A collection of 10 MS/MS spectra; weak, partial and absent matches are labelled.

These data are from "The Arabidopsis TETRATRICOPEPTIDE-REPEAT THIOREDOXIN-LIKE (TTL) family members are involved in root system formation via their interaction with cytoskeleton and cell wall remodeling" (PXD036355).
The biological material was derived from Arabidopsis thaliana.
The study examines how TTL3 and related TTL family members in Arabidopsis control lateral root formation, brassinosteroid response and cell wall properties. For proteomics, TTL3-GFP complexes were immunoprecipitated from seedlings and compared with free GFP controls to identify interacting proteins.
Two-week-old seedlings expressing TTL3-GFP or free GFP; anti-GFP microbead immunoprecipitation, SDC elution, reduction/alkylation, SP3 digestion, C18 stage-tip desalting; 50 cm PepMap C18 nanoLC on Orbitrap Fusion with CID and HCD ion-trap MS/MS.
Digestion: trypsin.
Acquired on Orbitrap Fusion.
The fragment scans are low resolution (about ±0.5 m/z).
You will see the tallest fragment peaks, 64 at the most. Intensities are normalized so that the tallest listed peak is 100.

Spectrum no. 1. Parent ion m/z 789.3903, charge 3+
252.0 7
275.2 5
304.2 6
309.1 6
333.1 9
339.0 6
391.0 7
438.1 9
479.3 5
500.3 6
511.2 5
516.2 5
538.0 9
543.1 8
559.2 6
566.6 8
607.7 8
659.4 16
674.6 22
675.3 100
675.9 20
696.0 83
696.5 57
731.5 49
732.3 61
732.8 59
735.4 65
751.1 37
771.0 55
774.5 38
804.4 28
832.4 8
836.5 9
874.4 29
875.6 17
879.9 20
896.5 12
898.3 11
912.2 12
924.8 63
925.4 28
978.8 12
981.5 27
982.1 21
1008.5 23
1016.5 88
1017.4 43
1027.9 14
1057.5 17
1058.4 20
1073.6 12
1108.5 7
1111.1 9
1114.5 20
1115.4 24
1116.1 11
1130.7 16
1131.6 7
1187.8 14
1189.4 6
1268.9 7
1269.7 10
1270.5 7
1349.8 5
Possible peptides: {"HNVSQQPSTEKLPDPEAMASAK at M+1": "55%"}
Assigned peaks:
252.0 7 b2
275.2 5 ?
304.2 6 ?
309.1 6 ?
333.1 9 b3-H2O
339.0 6 ?
391.0 7 ?
438.1 9 b4
479.3 5 ?
500.3 6 ?
511.2 5 ?
516.2 5 ?
538.0 9 ?
543.1 8 ?
559.2 6 ?
566.6 8 ?
607.7 8 ?
659.4 16 ?
674.6 22 ?
675.3 100 b12(2+)
675.9 20 ?
696.0 83 ?
696.5 57 ?
731.5 49 ?
732.3 61 ?
732.8 59 ?
735.4 65 ?
751.1 37 ?
771.0 55 ?
774.5 38 ?
804.4 28 y8
832.4 8 ?
836.5 9 y16(2+)
874.4 29 ?
875.6 17 ?
879.9 20 ?
896.5 12 ?
898.3 11 ?
912.2 12 ?
924.8 63 ?
925.4 28 ?
978.8 12 ?
981.5 27 ?
982.1 21 ?
1008.5 23 ?
1016.5 88 y10
1017.4 43 y10 13C
1027.9 14 ?
1057.5 17 y20(2+)
1058.4 20 ?
1073.6 12 ?
1108.5 7 b10
1111.1 9 ?
1114.5 20 y21(2+)
1115.4 24 ?
1116.1 11 ?
1130.7 16 ?
1131.6 7 ?
1187.8 14 ?
1189.4 6 ?
1268.9 7 ?
1269.7 10 ?
1270.5 7 ?
1349.8 5 b12

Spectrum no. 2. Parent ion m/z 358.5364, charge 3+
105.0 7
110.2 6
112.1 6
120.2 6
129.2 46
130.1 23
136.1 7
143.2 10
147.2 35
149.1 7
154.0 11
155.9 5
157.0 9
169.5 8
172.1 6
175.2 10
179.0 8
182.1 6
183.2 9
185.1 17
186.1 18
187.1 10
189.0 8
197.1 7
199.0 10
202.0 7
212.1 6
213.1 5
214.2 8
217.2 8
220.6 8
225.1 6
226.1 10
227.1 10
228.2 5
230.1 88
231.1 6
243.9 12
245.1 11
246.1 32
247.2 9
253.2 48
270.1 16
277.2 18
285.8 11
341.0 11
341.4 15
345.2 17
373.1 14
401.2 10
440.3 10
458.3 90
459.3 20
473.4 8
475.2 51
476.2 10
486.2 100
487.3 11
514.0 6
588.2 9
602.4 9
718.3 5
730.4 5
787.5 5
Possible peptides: {"EKSLEIEPK at M+1": "95%"}
Assigned peaks:
105.0 7 ?
110.2 6 ?
112.1 6 ?
120.2 6 ?
129.2 46 y1-H2O
130.1 23 ?
136.1 7 ?
143.2 10 ?
147.2 35 y1
149.1 7 ?
154.0 11 ?
155.9 5 ?
157.0 9 ?
169.5 8 ?
172.1 6 ?
175.2 10 ?
179.0 8 ?
182.1 6 ?
183.2 9 ?
185.1 17 ?
186.1 18 ?
187.1 10 ?
189.0 8 ?
197.1 7 ?
199.0 10 ?
202.0 7 ?
212.1 6 ?
213.1 5 ?
214.2 8 ?
217.2 8 ?
220.6 8 b4-H2O(2+)
225.1 6 ?
226.1 10 y2-H2O
227.1 10 y2-NH3
228.2 5 ?
230.1 88 a2 or b4(2+)
231.1 6 ?
243.9 12 y4(2+) or y2
245.1 11 ?
246.1 32 ?
247.2 9 ?
253.2 48 ?
270.1 16 ?
277.2 18 ?
285.8 11 ?
341.0 11 ?
341.4 15 ?
345.2 17 b3
373.1 14 y3
401.2 10 ?
440.3 10 ?
458.3 90 b4
459.3 20 b4 13C
473.4 8 ?
475.2 51 ?
476.2 10 ?
486.2 100 y4
487.3 11 y4 13C
514.0 6 ?
588.2 9 ?
602.4 9 ?
718.3 5 ?
730.4 5 ?
787.5 5 ?

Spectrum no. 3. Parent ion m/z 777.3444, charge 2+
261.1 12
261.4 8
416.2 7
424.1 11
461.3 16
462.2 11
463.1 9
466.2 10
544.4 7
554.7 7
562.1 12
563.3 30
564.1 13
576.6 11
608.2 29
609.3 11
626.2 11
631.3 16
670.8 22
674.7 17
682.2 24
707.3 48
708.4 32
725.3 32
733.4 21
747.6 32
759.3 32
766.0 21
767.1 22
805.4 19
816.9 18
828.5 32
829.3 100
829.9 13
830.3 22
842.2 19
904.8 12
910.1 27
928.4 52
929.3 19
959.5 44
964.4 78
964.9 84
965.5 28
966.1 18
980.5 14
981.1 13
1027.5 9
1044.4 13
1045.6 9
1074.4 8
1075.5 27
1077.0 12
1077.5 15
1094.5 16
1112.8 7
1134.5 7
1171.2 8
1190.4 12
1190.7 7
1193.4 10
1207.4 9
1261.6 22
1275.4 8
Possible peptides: {"EYADFVFQ(+0.98)EYGGK": "95%"}
Assigned peaks:
261.1 12 y3
261.4 8 ?
416.2 7 ?
424.1 11 y4
461.3 16 ?
462.2 11 ?
463.1 9 ?
466.2 10 ?
544.4 7 ?
554.7 7 ?
562.1 12 ?
563.3 30 ?
564.1 13 ?
576.6 11 ?
608.2 29 b5-H2O
609.3 11 b5-H2O 13C
626.2 11 b5
631.3 16 y11(2+)
670.8 22 ?
674.7 17 ?
682.2 24 y6
707.3 48 b6-H2O
708.4 32 ?
725.3 32 b6
733.4 21 ?
747.6 32 ?
759.3 32 ?
766.0 21 ?
767.1 22 ?
805.4 19 ?
816.9 18 ?
828.5 32 ?
829.3 100 y7
829.9 13 ?
830.3 22 ?
842.2 19 ?
904.8 12 ?
910.1 27 ?
928.4 52 y8
929.3 19 y8 13C
959.5 44 ?
964.4 78 ?
964.9 84 ?
965.5 28 ?
966.1 18 ?
980.5 14 ?
981.1 13 ?
1027.5 9 ?
1044.4 13 ?
1045.6 9 ?
1074.4 8 ?
1075.5 27 y9
1077.0 12 ?
1077.5 15 ?
1094.5 16 ?
1112.8 7 ?
1134.5 7 ?
1171.2 8 ?
1190.4 12 ?
1190.7 7 y10
1193.4 10 ?
1207.4 9 ?
1261.6 22 y11
1275.4 8 b10-H2O

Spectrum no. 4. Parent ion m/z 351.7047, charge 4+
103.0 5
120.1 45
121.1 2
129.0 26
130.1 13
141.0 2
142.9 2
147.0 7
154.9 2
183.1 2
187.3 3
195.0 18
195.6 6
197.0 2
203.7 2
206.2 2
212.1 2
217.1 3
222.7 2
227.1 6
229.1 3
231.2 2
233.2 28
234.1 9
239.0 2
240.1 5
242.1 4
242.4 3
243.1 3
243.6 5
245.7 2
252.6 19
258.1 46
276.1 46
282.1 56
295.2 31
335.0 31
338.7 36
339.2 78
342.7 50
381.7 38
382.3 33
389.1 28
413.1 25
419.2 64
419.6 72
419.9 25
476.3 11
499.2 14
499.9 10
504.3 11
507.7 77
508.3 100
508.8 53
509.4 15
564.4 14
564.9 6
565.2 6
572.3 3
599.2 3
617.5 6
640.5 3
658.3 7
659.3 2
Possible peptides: {"FIKDLKPGDLEK at M+1": "99%"}
Assigned peaks:
103.0 5 ?
120.1 45 immonium F
121.1 2 ?
129.0 26 y1-H2O
130.1 13 ?
141.0 2 ?
142.9 2 ?
147.0 7 y1
154.9 2 ?
183.1 2 ?
187.3 3 ?
195.0 18 b3(2+) or y3(2+)
195.6 6 ?
197.0 2 ?
203.7 2 ?
206.2 2 ?
212.1 2 ?
217.1 3 ?
222.7 2 ?
227.1 6 ?
229.1 3 ?
231.2 2 ?
233.2 28 a2
234.1 9 ?
239.0 2 ?
240.1 5 ?
242.1 4 ?
242.4 3 ?
243.1 3 ?
243.6 5 ?
245.7 2 ?
252.6 19 b4(2+) or y4(2+)
258.1 46 ?
276.1 46 y2
282.1 56 ?
295.2 31 ?
335.0 31 ?
338.7 36 y9(3+) or b9(3+)
339.2 78 ?
342.7 50 ?
381.7 38 y10(3+)
382.3 33 ?
389.1 28 y3 or b3
413.1 25 ?
419.2 64 y11(3+)
419.6 72 ?
419.9 25 ?
476.3 11 ?
499.2 14 ?
499.9 10 ?
504.3 11 y4 or b4
507.7 77 y9(2+) or b9(2+)
508.3 100 ?
508.8 53 ?
509.4 15 ?
564.4 14 b10(2+)
564.9 6 ?
565.2 6 ?
572.3 3 ?
599.2 3 b5-H2O
617.5 6 ?
640.5 3 ?
658.3 7 y6
659.3 2 y6 13C

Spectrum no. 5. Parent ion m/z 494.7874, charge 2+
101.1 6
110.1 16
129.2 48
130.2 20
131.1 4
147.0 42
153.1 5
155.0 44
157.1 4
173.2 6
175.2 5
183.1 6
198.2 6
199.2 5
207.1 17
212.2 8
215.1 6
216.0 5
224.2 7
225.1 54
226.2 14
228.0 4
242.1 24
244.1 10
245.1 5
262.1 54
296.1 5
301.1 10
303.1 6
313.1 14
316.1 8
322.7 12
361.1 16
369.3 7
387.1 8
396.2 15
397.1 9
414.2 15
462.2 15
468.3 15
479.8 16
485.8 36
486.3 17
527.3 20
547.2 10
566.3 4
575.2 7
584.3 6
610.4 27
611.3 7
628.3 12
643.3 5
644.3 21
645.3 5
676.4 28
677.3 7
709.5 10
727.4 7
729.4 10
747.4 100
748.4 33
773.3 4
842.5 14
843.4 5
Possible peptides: {"(+26.02)-SKATLTVDK": "85%"}
Assigned peaks:
101.1 6 ?
110.1 16 ?
129.2 48 y1-H2O
130.2 20 ?
131.1 4 ?
147.0 42 y1
153.1 5 ?
155.0 44 ?
157.1 4 ?
173.2 6 ?
175.2 5 ?
183.1 6 ?
198.2 6 ?
199.2 5 ?
207.1 17 ?
212.2 8 ?
215.1 6 ?
216.0 5 ?
224.2 7 b2-H2O
225.1 54 b2-NH3
226.2 14 ?
228.0 4 ?
242.1 24 b2
244.1 10 y2-H2O
245.1 5 ?
262.1 54 y2
296.1 5 b3-NH3
301.1 10 ?
303.1 6 ?
313.1 14 b3
316.1 8 ?
322.7 12 ?
361.1 16 y3
369.3 7 ?
387.1 8 ?
396.2 15 b4-H2O
397.1 9 ?
414.2 15 b4
462.2 15 y4
468.3 15 ?
479.8 16 ?
485.8 36 p-H2O(2+)
486.3 17 ?
527.3 20 b5
547.2 10 ?
566.3 4 ?
575.2 7 y5
584.3 6 ?
610.4 27 b6-H2O
611.3 7 ?
628.3 12 b6
643.3 5 ?
644.3 21 ?
645.3 5 ?
676.4 28 y6
677.3 7 y6 13C
709.5 10 b7-H2O
727.4 7 b7
729.4 10 y7-H2O
747.4 100 y7
748.4 33 y7 13C
773.3 4 ?
842.5 14 b8
843.4 5 b8 13C

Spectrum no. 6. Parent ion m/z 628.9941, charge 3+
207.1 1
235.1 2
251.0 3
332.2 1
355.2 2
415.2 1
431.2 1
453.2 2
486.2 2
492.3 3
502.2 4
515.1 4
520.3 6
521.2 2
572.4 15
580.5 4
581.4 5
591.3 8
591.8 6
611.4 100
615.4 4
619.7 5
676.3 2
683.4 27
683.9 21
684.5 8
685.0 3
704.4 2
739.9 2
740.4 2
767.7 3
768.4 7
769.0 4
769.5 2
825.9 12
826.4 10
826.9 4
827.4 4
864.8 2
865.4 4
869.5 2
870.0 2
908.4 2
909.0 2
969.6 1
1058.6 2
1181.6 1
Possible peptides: {"FSDGLIAPDFLAK(+57.02)FMR": "60%"}
Assigned peaks:
207.1 1 ?
235.1 2 b2
251.0 3 ?
332.2 1 ?
355.2 2 ?
415.2 1 ?
431.2 1 ?
453.2 2 ?
486.2 2 ?
492.3 3 a5
502.2 4 b5-H2O
515.1 4 ?
520.3 6 b5
521.2 2 b5 13C
572.4 15 ?
580.5 4 ?
581.4 5 ?
591.3 8 y9(2+)
591.8 6 ?
611.4 100 ?
615.4 4 ?
619.7 5 ?
676.3 2 ?
683.4 27 y11(2+)
683.9 21 ?
684.5 8 ?
685.0 3 ?
704.4 2 ?
739.9 2 y12(2+)
740.4 2 ?
767.7 3 ?
768.4 7 y13(2+)
769.0 4 ?
769.5 2 ?
825.9 12 y14(2+)
826.4 10 ?
826.9 4 ?
827.4 4 ?
864.8 2 ?
865.4 4 ?
869.5 2 y15(2+)
870.0 2 ?
908.4 2 ?
909.0 2 ?
969.6 1 ?
1058.6 2 ?
1181.6 1 ?

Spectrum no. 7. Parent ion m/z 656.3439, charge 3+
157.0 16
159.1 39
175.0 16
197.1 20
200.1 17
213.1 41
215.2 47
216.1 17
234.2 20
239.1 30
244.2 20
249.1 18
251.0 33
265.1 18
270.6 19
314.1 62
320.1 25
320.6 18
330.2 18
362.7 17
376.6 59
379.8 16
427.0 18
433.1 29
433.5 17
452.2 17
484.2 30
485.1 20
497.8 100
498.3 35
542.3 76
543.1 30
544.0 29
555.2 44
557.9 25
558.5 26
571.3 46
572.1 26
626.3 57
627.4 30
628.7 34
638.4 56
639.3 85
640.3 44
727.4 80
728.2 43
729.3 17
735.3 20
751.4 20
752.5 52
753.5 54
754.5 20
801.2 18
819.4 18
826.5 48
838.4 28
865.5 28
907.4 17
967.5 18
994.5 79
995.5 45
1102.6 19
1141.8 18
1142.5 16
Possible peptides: {"RDHMVLLEFVTAAGITHG": "99%"}
Assigned peaks:
157.0 16 ?
159.1 39 ?
175.0 16 ?
197.1 20 ?
200.1 17 ?
213.1 41 y2
215.2 47 ?
216.1 17 ?
234.2 20 ?
239.1 30 ?
244.2 20 a2
249.1 18 ?
251.0 33 ?
265.1 18 ?
270.6 19 b4(2+)
314.1 62 y3
320.1 25 b5(2+)
320.6 18 ?
330.2 18 ?
362.7 17 ?
376.6 59 b6(2+)
379.8 16 ?
427.0 18 ?
433.1 29 ?
433.5 17 b7(2+)
452.2 17 ?
484.2 30 y5
485.1 20 ?
497.8 100 b8(2+)
498.3 35 ?
542.3 76 ?
543.1 30 ?
544.0 29 ?
555.2 44 y6
557.9 25 ?
558.5 26 ?
571.3 46 b9(2+)
572.1 26 ?
626.3 57 y7
627.4 30 y7 13C
628.7 34 ?
638.4 56 ?
639.3 85 b5
640.3 44 b5 13C
727.4 80 y8
728.2 43 ?
729.3 17 ?
735.3 20 b6-NH3
751.4 20 ?
752.5 52 b6
753.5 54 ?
754.5 20 ?
801.2 18 ?
819.4 18 ?
826.5 48 y9
838.4 28 ?
865.5 28 b7
907.4 17 ?
967.5 18 ?
994.5 79 b8
995.5 45 b8 13C
1102.6 19 y11
1141.8 18 ?
1142.5 16 ?

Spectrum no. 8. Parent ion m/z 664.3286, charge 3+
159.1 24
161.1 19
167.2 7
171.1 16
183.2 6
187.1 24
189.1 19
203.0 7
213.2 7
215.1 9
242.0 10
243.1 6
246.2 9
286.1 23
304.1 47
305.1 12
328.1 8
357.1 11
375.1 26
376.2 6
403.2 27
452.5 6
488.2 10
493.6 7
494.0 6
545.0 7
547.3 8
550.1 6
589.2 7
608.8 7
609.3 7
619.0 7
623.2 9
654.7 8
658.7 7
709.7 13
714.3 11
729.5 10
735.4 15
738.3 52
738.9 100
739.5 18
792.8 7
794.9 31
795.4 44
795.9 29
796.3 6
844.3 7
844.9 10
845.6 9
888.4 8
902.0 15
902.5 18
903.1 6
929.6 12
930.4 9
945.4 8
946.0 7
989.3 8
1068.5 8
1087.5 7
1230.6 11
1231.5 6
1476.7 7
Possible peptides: {"TSDVIGSDEGTH(+57.02)FTLQVK": "70%"}
Assigned peaks:
159.1 24 ?
161.1 19 a2
167.2 7 ?
171.1 16 b2-H2O
183.2 6 ?
187.1 24 ?
189.1 19 b2
203.0 7 ?
213.2 7 ?
215.1 9 ?
242.0 10 ?
243.1 6 ?
246.2 9 y2
286.1 23 b3-H2O
304.1 47 b3
305.1 12 ?
328.1 8 ?
357.1 11 ?
375.1 26 a4
376.2 6 ?
403.2 27 b4
452.5 6 ?
488.2 10 ?
493.6 7 ?
494.0 6 ?
545.0 7 ?
547.3 8 ?
550.1 6 ?
589.2 7 ?
608.8 7 ?
609.3 7 y10(2+)
619.0 7 ?
623.2 9 ?
654.7 8 ?
658.7 7 p-H2O(3+)
709.7 13 y12(2+)
714.3 11 ?
729.5 10 y13-H2O(2+)
735.4 15 y6
738.3 52 y13(2+)
738.9 100 ?
739.5 18 ?
792.8 7 ?
794.9 31 ?
795.4 44 y14(2+)
795.9 29 ?
796.3 6 ?
844.3 7 ?
844.9 10 y15(2+)
845.6 9 ?
888.4 8 ?
902.0 15 y16(2+)
902.5 18 ?
903.1 6 ?
929.6 12 y7
930.4 9 ?
945.4 8 y17(2+)
946.0 7 ?
989.3 8 ?
1068.5 8 ?
1087.5 7 y9
1230.6 11 ?
1231.5 6 ?
1476.7 7 ?

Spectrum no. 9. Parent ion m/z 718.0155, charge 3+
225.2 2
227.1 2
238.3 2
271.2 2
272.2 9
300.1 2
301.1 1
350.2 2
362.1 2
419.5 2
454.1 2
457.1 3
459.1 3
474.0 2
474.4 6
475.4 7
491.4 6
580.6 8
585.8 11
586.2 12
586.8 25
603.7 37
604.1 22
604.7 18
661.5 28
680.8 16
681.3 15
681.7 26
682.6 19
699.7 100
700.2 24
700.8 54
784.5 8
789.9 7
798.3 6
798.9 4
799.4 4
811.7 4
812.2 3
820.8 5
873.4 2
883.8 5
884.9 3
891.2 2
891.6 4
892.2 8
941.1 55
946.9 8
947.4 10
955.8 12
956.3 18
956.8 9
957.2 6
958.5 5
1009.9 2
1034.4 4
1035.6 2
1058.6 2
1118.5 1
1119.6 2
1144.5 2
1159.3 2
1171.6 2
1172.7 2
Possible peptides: {"IKEWYEK(+57.02)HGNSHQGEPR": "50%", "IKEWYE(+57.02)KHGNSHQGEPR": "20%"}
Assigned peaks for the leading candidate:
225.2 2 ?
227.1 2 ?
238.3 2 ?
271.2 2 ?
272.2 9 y2
300.1 2 ?
301.1 1 ?
350.2 2 ?
362.1 2 ?
419.5 2 ?
454.1 2 ?
457.1 3 ?
459.1 3 ?
474.0 2 ?
474.4 6 ?
475.4 7 ?
491.4 6 y9(2+)
580.6 8 ?
585.8 11 ?
586.2 12 y5
586.8 25 ?
603.7 37 ?
604.1 22 ?
604.7 18 ?
661.5 28 ?
680.8 16 ?
681.3 15 ?
681.7 26 ?
682.6 19 ?
699.7 100 ?
700.2 24 ?
700.8 54 ?
784.5 8 ?
789.9 7 ?
798.3 6 y13(2+)
798.9 4 ?
799.4 4 ?
811.7 4 ?
812.2 3 ?
820.8 5 ?
873.4 2 ?
883.8 5 ?
884.9 3 ?
891.2 2 ?
891.6 4 y14(2+)
892.2 8 ?
941.1 55 b15(2+)
946.9 8 y15-H2O(2+)
947.4 10 ?
955.8 12 ?
956.3 18 y15(2+)
956.8 9 ?
957.2 6 ?
958.5 5 ?
1009.9 2 ?
1034.4 4 b7
1035.6 2 b7 13C
1058.6 2 ?
1118.5 1 y10
1119.6 2 ?
1144.5 2 ?
1159.3 2 ?
1171.6 2 b8
1172.7 2 ?

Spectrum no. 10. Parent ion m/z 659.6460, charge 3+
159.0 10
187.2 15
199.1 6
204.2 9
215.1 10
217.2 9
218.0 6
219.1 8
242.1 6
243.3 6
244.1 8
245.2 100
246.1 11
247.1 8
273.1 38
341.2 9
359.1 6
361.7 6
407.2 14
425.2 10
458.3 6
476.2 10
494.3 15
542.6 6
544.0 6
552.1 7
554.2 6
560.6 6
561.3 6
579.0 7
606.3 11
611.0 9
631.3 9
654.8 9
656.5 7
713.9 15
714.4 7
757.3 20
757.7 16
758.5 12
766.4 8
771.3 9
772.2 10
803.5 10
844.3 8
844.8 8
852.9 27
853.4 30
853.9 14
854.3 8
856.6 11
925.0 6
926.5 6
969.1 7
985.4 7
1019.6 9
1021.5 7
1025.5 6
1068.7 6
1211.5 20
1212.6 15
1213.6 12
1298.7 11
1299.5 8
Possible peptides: {"(+26.02)-FVYDKSPEEVTGEEHGK": "80%"}
Assigned peaks:
159.0 10 ?
187.2 15 y2-NH3
199.1 6 ?
204.2 9 y2
215.1 10 ?
217.2 9 ?
218.0 6 ?
219.1 8 ?
242.1 6 ?
243.3 6 ?
244.1 8 ?
245.2 100 a2
246.1 11 ?
247.1 8 ?
273.1 38 b2
341.2 9 y3
359.1 6 ?
361.7 6 ?
407.2 14 ?
425.2 10 ?
458.3 6 ?
476.2 10 ?
494.3 15 ?
542.6 6 ?
544.0 6 ?
552.1 7 ?
554.2 6 ?
560.6 6 ?
561.3 6 b9(2+)
579.0 7 ?
606.3 11 y11(2+)
611.0 9 b10(2+)
631.3 9 ?
654.8 9 ?
656.5 7 y6
713.9 15 y13(2+)
714.4 7 ?
757.3 20 y7
757.7 16 ?
758.5 12 ?
766.4 8 b6
771.3 9 y14(2+)
772.2 10 ?
803.5 10 ?
844.3 8 ?
844.8 8 ?
852.9 27 y15(2+)
853.4 30 ?
853.9 14 ?
854.3 8 ?
856.6 11 y8
925.0 6 ?
926.5 6 ?
969.1 7 ?
985.4 7 y9
1019.6 9 ?
1021.5 7 ?
1025.5 6 ?
1068.7 6 ?
1211.5 20 y11
1212.6 15 y11 13C
1213.6 12 ?
1298.7 11 y12
1299.5 8 y12 13C